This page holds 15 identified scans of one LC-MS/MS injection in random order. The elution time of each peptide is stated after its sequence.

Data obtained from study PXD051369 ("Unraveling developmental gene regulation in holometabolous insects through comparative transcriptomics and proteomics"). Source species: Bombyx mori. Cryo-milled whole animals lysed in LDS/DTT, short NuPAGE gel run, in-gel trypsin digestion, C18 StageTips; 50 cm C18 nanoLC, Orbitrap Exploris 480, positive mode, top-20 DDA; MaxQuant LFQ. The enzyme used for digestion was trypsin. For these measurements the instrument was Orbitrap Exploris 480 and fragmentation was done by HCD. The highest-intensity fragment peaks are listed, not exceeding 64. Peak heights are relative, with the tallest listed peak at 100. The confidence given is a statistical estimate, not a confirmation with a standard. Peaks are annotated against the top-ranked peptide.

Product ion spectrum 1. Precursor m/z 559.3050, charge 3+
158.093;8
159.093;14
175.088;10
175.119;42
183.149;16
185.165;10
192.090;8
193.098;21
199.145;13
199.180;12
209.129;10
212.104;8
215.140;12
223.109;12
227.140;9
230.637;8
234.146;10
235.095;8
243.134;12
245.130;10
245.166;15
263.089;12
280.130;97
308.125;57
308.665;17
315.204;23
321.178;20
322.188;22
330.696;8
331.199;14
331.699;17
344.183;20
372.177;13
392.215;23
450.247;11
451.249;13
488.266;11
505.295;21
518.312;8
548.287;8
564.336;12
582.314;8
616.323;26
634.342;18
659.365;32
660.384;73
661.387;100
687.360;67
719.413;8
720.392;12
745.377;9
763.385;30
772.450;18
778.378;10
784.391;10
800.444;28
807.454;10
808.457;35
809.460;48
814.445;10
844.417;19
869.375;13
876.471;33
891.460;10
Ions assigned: 234.15 y(2)+ | 321.18 y(3)+ | 392.22 y(4)+ | 505.30 y(5)+ | 634.34 y(6)+ | 763.39 y(7)+ | 876.47 y(8)+ | 488.27 b(4)+ | 616.32 b(5)+ | 308.67 b(5)++ | 687.36 b(6)+ | 344.18 b(6)++ | 800.44 b(7)+ | 745.38 y(7)-H2O+ | 659.37 a(6)+ | 772.45 a(7)+ | 372.18 LEE internal
Peptide: ARPYQAILEEIASSK
Probability: 99%
Also possible: nothing close
Elution time: 92.5 minutes

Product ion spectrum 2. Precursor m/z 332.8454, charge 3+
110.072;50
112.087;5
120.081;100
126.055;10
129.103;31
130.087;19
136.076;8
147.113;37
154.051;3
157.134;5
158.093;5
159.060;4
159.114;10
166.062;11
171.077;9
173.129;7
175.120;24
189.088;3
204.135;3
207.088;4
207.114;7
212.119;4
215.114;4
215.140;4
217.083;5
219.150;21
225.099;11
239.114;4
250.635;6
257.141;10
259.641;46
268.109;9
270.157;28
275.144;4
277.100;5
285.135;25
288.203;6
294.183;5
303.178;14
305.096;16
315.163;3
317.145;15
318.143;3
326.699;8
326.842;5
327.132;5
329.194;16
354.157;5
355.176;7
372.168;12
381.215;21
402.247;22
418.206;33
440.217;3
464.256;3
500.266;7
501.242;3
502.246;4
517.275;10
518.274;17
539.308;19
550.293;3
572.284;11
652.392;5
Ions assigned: 175.12 y(1)+ | 288.20 y(2)+ | 402.25 y(3)+ | 539.31 y(4)+ | 270.16 y(4)++ | 652.39 y(5)+ | 326.70 y(5)++ | 158.09 y(1)-NH3+ | 327.13 b(3)-H2O+ | 440.22 b(4)-H2O+ | 317.15 a(3)+ | 326.84 precursor-H2O+++ | 110.07 imm(H) | 112.09 imm(R-NH3)
Peptide: QSEIHNLR
Probability: 99%
Also possible: nothing close
Elution time: 27.0 minutes

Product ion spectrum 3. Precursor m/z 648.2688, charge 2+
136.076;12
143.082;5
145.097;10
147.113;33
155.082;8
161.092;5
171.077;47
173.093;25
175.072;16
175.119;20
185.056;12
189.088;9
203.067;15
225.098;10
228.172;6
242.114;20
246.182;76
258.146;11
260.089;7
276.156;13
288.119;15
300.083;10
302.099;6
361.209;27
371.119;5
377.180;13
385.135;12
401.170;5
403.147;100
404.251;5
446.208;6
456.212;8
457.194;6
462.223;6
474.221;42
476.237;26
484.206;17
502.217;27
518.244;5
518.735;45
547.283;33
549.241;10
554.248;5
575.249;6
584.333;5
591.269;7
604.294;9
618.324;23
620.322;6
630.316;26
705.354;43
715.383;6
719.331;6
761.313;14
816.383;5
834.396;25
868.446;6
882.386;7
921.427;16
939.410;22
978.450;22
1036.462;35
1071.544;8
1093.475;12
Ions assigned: 175.12 y(1)+ | 377.18 y(3)+ | 547.28 y(5)+ | 618.32 y(6)+ | 705.35 y(7)+ | 834.40 y(8)+ | 921.43 y(9)+ | 978.45 y(10)+ | 1093.48 y(11)+ | 203.07 b(2)+ | 816.38 y(8)-H2O+ | 185.06 b(2)-H2O+ | 300.08 b(3)-H2O+ | 175.07 a(2)+ | 258.15 GLS internal | 260.09 SDG internal | 288.12 ESA internal
Peptide: DSDGSESAGLSDR
Probability: 99%
Also possible: nothing close
Elution time: 29.7 minutes

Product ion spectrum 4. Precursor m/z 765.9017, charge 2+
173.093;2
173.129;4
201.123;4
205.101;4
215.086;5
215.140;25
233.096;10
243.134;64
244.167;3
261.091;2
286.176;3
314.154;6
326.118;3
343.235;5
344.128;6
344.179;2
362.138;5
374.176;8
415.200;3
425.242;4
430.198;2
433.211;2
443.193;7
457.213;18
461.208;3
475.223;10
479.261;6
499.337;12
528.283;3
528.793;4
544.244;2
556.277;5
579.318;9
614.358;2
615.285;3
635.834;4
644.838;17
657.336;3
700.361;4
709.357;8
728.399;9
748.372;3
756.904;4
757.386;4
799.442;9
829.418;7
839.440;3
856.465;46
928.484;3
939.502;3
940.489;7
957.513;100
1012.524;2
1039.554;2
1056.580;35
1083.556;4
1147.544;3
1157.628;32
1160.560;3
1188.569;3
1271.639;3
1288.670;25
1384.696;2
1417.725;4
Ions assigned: 343.24 y(3)+ | 499.34 y(4)+ | 614.36 y(5)+ | 799.44 y(7)+ | 856.47 y(8)+ | 957.51 y(9)+ | 479.26 y(9)++ | 1056.58 y(10)+ | 528.79 y(10)++ | 1157.63 y(11)+ | 579.32 y(11)++ | 1288.67 y(12)+ | 644.84 y(12)++ | 1417.73 y(13)+ | 709.36 y(13)++ | 243.13 b(2)+ | 374.18 b(3)+ | 475.22 b(4)+ | 1188.57 b(11)+ | 1384.70 b(13)+ | 839.44 y(8)-NH3+ | 939.50 y(9)-H2O+ | 940.49 y(9)-NH3+ | 1039.55 y(10)-NH3+ | 1271.64 y(12)-NH3+ | 635.83 y(12)-H2O++ | 700.36 y(13)-H2O++ | 457.21 b(4)-H2O+ | 556.28 b(5)-H2O+ | 215.14 a(2)+ | 756.90 precursor-H2O++ | 757.39 precursor-NH3++ | 173.13 TV-CO internal | 201.12 TV internal | 205.10 MT-CO internal | 215.09 MT-H2O internal | 233.10 MT internal | 261.09 EM internal | 344.13 EMT-H2O internal | 362.14 EMT internal | 433.21 MTVT internal | 461.21 EMTV internal
Peptide: IEMTVTGANDRPVK
Probability: 99%
Also possible: nothing close
Elution time: 48.4 minutes

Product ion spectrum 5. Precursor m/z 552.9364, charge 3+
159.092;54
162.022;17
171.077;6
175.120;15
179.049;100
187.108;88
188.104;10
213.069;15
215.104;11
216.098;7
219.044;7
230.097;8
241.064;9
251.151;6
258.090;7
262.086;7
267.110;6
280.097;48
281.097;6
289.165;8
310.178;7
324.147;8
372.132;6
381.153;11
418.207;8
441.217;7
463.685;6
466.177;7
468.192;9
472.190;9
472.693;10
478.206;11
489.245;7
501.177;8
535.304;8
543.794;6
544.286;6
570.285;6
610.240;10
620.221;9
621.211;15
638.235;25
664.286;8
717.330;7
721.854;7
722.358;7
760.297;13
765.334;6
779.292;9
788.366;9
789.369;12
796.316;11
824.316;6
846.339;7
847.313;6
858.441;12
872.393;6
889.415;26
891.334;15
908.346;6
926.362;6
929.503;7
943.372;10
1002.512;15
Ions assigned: 175.12 y(1)+ | 289.17 y(2)+ | 418.21 y(3)+ | 489.25 y(4)+ | 717.33 y(6)+ | 788.37 y(7)+ | 889.42 y(8)+ | 1002.51 y(9)+ | 570.29 y(10)++ | 721.85 y(13)++ | 215.10 b(2)+ | 872.39 y(8)-NH3+ | 187.11 a(2)+ | 722.36 y(13)++ isotope
Peptide: DVTTTHLTANNAENR
Probability: 99%
Also possible: nothing close
Probable second peptide in the scan: C[Carbamidomethyl]PNEHWTC[Carbamidomethyl] (2+, m/z 552.21): 179.05 y(1)+ | 258.09 b(2)+ | 280.10 y(2)+ | 466.18 y(3)+ | 501.18 b(4)+ | 638.24 b(5)+ | 824.32 b(6)+
Elution time: 37.2 minutes

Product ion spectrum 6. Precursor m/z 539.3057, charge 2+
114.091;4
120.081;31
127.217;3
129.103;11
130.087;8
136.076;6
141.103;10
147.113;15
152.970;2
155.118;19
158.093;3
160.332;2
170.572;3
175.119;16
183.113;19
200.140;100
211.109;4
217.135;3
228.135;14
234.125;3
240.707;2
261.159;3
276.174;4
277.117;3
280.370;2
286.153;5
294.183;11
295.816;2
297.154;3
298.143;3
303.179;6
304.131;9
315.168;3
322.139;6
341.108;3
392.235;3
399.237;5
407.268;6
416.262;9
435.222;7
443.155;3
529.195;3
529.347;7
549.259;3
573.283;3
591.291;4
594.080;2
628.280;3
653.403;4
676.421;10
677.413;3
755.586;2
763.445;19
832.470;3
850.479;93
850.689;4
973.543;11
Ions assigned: 175.12 y(1)+ | 303.18 y(2)+ | 416.26 y(3)+ | 529.35 y(4)+ | 676.42 y(5)+ | 763.45 y(6)+ | 850.48 y(7)+ | 228.14 b(2)+ | 315.17 b(3)+ | 158.09 y(1)-NH3+ | 286.15 y(2)-NH3+ | 399.24 y(3)-NH3+ | 832.47 y(7)-H2O+ | 211.11 b(2)-NH3+ | 297.15 b(3)-H2O+ | 298.14 b(3)-NH3+ | 200.14 a(2)+ | 261.16 FL internal | 304.13 SSF-H2O internal | 322.14 SSF internal | 435.22 ISSF internal | 120.08 imm(F)
Peptide: NISSFLIQR
Probability: 99%
Also possible: nothing close
Elution time: 81.5 minutes

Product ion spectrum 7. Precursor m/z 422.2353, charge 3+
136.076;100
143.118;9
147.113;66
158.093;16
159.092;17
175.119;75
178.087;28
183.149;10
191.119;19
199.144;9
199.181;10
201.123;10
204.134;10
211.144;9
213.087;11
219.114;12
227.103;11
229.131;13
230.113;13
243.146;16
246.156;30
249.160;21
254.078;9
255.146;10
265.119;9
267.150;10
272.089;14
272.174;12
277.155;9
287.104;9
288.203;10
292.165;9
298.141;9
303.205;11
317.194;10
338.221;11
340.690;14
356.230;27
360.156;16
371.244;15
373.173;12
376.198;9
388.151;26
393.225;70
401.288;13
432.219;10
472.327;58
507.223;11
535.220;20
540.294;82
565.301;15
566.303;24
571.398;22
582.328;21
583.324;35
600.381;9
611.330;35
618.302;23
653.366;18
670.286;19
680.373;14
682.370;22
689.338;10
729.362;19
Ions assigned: 175.12 y(1)+ | 272.17 y(2)+ | 371.24 y(3)+ | 583.32 y(5)+ | 292.17 y(5)++ | 680.37 y(6)+ | 340.69 y(6)++ | 373.17 b(4)+ | 682.37 b(7)+ | 158.09 y(1)-NH3+ | 255.15 y(2)-NH3+ | 213.09 b(2)-H2O+
Peptide: ETAAVIPPDVPR
Probability: 90%
Also possible: nothing close
Probable second peptide in the scan: NKLPEAAFFAR (3+, m/z 421.90): 243.15 b(2)+ | 246.16 y(2)+ | 356.23 b(3)+ | 393.23 y(3)+ | 540.29 y(4)+ | 582.33 b(5)+ | 611.33 y(5)+ | 653.37 b(6)+
Elution time: 70.9 minutes

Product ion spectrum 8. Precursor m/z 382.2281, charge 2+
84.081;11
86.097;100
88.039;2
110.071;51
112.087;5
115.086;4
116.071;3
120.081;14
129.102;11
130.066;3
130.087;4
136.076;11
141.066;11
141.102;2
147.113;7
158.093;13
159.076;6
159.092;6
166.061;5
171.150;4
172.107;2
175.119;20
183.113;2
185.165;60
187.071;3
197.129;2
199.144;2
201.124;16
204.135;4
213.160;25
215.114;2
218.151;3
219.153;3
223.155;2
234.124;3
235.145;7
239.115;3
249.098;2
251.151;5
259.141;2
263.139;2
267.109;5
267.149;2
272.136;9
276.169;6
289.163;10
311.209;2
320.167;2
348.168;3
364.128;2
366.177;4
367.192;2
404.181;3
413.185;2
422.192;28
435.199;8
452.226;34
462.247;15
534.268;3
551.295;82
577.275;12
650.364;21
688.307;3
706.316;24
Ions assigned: 175.12 y(1)+ | 289.16 y(3)+ | 452.23 y(4)+ | 551.30 y(5)+ | 650.36 y(6)+ | 213.16 b(2)+ | 158.09 y(1)-NH3+ | 215.11 y(2)-NH3+ | 272.14 y(3)-NH3+ | 435.20 y(4)-NH3+ | 534.27 y(5)-NH3+ | 185.17 a(2)+ | 171.15 VV-CO internal | 199.14 VV internal | 235.15 VY-CO internal | 263.14 VY internal | 86.10 imm(L/I) | 112.09 imm(R-NH3) | 136.08 imm(Y)
Peptide: IVVYGGR
Probability: 99%
Also possible: nothing close
Elution time: 41.5 minutes

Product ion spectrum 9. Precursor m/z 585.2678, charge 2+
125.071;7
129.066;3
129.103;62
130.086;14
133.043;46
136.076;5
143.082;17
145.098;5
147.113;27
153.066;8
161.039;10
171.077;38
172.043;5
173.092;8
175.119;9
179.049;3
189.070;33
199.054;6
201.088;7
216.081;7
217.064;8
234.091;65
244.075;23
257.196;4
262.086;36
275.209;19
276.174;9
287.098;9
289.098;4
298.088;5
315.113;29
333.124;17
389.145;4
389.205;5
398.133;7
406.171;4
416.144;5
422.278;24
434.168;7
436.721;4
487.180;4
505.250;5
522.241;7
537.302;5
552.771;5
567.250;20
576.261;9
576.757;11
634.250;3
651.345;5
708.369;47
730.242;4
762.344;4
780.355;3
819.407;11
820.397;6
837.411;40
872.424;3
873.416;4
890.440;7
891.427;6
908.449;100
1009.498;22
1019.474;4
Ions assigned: 147.11 y(1)+ | 275.21 y(2)+ | 422.28 y(3)+ | 537.30 y(4)+ | 651.35 y(5)+ | 708.37 y(6)+ | 837.41 y(7)+ | 908.45 y(8)+ | 1009.50 y(9)+ | 505.25 y(9)++ | 262.09 b(2)+ | 333.12 b(3)+ | 129.10 y(1)-H2O+ | 130.09 y(1)-NH3+ | 257.20 y(2)-H2O+ | 819.41 y(7)-H2O+ | 890.44 y(8)-H2O+ | 891.43 y(8)-NH3+ | 244.08 b(2)-H2O+ | 315.11 b(3)-H2O+ | 730.24 b(7)-H2O+ | 133.04 a(1)+ | 234.09 a(2)+ | 576.26 precursor-H2O++ | 576.76 precursor-NH3++ | 145.10 TA-CO internal | 173.09 TA internal | 201.09 AE internal | 276.17 FK internal | 287.10 GND internal | 416.14 EGND internal | 434.17 GNDF internal
Peptide: C[Carbamidomethyl]TAEGNDFKK
Probability: 99%
Also possible: nothing close
Elution time: 20.7 minutes

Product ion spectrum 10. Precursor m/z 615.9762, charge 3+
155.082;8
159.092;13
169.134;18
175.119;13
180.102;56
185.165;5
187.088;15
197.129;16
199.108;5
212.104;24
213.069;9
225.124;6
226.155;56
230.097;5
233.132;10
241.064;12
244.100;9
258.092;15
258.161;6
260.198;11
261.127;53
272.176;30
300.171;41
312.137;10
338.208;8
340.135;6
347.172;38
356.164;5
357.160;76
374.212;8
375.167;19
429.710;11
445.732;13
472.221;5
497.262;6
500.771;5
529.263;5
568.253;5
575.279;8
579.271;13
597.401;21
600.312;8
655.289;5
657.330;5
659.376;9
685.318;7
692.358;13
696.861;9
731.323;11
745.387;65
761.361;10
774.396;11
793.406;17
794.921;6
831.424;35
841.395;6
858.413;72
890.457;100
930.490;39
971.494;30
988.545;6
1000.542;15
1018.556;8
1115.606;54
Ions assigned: 175.12 y(1)+ | 579.27 y(4)+ | 692.36 y(5)+ | 793.41 y(6)+ | 890.46 y(7)+ | 445.73 y(7)++ | 1018.56 y(8)+ | 1115.61 y(9)+ | 696.86 y(12)++ | 745.39 y(13)++ | 497.26 y(13)+++ | 794.92 y(14)++ | 258.09 b(2)+ | 357.16 b(3)+ | 568.25 b(6)+ | 731.32 b(7)+ | 1000.54 y(8)-H2O+ | 500.77 y(8)-H2O++ | 230.10 a(2)+ | 212.10 PGG internal | 375.17 PGGY internal | 472.22 PGGYP internal | 600.31 PGGYPK internal | 159.09 imm(W)
Peptide: C[Carbamidomethyl]PVPGGYPKPTISWMR
Probability: 99%
Also possible: nothing close
Elution time: 81.8 minutes

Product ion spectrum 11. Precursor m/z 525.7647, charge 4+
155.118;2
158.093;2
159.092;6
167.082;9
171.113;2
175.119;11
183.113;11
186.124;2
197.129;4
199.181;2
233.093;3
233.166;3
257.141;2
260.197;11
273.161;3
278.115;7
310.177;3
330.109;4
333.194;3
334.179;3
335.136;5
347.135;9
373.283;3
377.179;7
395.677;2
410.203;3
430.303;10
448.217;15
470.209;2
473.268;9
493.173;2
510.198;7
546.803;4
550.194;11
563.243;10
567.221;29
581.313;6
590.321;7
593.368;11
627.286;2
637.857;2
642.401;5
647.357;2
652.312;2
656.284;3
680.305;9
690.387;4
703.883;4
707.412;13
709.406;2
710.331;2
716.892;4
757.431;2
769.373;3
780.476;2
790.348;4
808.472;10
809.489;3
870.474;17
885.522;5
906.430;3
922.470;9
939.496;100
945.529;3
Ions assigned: 175.12 y(1)+ | 377.18 y(3)+ | 448.22 y(4)+ | 563.24 y(5)+ | 709.41 b(7)+ | 808.47 b(8)+ | 945.53 b(9)+ | 473.27 b(9)++ | 546.80 b(10)++ | 590.32 b(11)++ | 703.88 b(13)++ | 158.09 y(1)-NH3+ | 581.31 b(11)-H2O++ | 637.86 b(12)-H2O++ | 780.48 a(8)+
Peptide: IDRPAGVVHFSLNMDASDR
Probability: 99%
Also possible: nothing close
Elution time: 77.3 minutes

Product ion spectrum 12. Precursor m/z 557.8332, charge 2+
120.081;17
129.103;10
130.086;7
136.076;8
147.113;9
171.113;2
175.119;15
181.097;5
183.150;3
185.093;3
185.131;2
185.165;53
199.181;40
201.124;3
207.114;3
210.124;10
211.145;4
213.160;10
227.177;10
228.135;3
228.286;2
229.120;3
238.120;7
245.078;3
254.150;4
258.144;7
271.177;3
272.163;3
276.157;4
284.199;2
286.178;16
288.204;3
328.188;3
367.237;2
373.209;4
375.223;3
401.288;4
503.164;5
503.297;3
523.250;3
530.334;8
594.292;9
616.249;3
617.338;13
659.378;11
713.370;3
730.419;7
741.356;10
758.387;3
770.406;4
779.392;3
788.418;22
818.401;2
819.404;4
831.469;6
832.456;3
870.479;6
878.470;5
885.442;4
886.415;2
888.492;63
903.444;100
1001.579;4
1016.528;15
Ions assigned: 175.12 y(1)+ | 503.30 y(4)+ | 617.34 y(5)+ | 730.42 y(6)+ | 831.47 y(7)+ | 888.49 y(8)+ | 1001.58 y(9)+ | 227.18 b(2)+ | 284.20 b(3)+ | 870.48 y(8)-H2O+ | 367.24 b(4)-H2O+ | 199.18 a(2)+ | 254.15 IGT-H2O internal | 272.16 IGT internal
Peptide: LIGTINSLQR
Probability: 95%
Also possible: nothing close
Elution time: 63.7 minutes

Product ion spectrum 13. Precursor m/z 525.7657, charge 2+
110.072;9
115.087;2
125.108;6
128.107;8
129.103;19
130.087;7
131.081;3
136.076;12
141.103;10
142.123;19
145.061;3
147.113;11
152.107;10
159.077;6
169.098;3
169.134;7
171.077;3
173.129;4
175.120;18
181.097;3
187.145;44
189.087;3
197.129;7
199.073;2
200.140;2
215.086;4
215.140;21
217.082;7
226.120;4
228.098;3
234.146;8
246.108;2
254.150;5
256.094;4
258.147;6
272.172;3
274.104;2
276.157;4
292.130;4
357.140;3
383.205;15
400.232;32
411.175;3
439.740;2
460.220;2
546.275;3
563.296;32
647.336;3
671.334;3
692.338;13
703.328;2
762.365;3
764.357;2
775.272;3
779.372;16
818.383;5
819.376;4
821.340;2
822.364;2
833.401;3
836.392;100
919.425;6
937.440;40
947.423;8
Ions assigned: 175.12 y(1)+ | 400.23 y(3)+ | 563.30 y(4)+ | 692.34 y(5)+ | 779.37 y(6)+ | 836.39 y(7)+ | 937.44 y(8)+ | 215.14 b(2)+ | 383.21 y(3)-NH3+ | 818.38 y(7)-H2O+ | 919.43 y(8)-H2O+ | 460.22 y(8)-H2O++ | 197.13 b(2)-H2O+ | 254.15 b(3)-H2O+ | 187.15 a(2)+ | 131.08 TG-CO internal | 145.06 GS internal | 159.08 TG internal | 189.09 SE-CO internal | 199.07 SE-H2O internal | 217.08 SE internal | 226.12 PQ internal | 228.10 TGS-H2O internal | 246.11 TGS internal | 256.09 GSE-H2O internal | 274.10 GSE internal | 136.08 imm(Y)
Peptide: LTGSEYPQR
Probability: 99%
Also possible: nothing close
Elution time: 31.8 minutes

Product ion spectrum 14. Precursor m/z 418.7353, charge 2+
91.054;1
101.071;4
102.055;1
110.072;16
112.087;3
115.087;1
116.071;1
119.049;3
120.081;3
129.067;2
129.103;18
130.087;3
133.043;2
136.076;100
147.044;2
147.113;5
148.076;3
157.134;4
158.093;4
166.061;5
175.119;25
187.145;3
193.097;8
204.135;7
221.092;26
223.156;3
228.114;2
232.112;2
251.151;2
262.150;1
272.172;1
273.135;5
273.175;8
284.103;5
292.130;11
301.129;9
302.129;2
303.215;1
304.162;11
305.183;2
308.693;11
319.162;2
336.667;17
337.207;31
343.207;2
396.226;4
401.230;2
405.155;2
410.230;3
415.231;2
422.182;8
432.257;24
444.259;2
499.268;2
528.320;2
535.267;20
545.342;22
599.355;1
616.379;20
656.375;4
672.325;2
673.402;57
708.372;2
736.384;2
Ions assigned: 175.12 y(1)+ | 304.16 y(2)+ | 432.26 y(3)+ | 545.34 y(4)+ | 273.18 y(4)++ | 616.38 y(5)+ | 308.69 y(5)++ | 673.40 y(6)+ | 337.21 y(6)++ | 221.09 b(2)+ | 292.13 b(3)+ | 158.09 y(1)-NH3+ | 415.23 y(3)-NH3+ | 528.32 y(4)-NH3+ | 599.36 y(5)-NH3+ | 656.38 y(6)-NH3+ | 193.10 a(2)+ | 101.07 GA-CO internal | 129.07 GA internal | 102.06 imm(E) | 112.09 imm(R-NH3) | 136.08 imm(Y)
Peptide: YGALKER
Probability: 99%
Also possible: nothing close
Elution time: 23.0 minutes

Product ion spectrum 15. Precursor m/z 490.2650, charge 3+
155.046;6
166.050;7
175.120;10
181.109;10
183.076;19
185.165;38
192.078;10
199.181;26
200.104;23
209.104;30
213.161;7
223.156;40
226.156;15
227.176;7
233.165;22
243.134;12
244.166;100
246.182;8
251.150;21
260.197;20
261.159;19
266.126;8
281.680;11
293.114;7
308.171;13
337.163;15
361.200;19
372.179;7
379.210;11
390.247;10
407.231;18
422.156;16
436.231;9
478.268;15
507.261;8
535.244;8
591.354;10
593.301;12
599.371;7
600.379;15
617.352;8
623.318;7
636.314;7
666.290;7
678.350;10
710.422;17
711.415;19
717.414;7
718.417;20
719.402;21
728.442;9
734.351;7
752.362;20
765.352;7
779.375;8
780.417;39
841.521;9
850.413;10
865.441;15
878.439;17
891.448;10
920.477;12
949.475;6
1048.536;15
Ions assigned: 244.17 y(2)+ | 407.23 y(3)+ | 478.27 y(4)+ | 591.35 y(5)+ | 920.48 y(8)+ | 1048.54 y(9)+ | 593.30 y(10)++ | 678.35 y(12)++ | 213.16 b(2)+ | 878.44 b(8)+ | 226.16 y(2)-H2O+ | 185.17 a(2)+ | 308.17 VAH internal | 337.16 AHQ internal | 372.18 EEI internal | 436.23 VAHQ internal
Peptide: IVAHQAEEIAYPK
Probability: 99%
Also possible: nothing close
Elution time: 48.6 minutes